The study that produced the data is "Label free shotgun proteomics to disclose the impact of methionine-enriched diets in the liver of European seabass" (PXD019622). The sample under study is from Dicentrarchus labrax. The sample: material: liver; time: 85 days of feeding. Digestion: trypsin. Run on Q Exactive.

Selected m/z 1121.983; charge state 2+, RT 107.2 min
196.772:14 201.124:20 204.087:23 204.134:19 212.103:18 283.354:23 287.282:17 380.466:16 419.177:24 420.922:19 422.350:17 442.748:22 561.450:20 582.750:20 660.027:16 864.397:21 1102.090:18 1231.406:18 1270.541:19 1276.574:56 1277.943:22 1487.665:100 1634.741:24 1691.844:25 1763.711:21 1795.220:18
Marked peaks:
- y8, 864.397
- y11 +PEW, 1276.574
- y13 +PN, 1487.665
- y14 +F, 1634.741
- y2-NH3, 201.124
Rank 1: MGQYEFPNPEWSDVSEEAK
P(correct): 60%
Other possibilities: none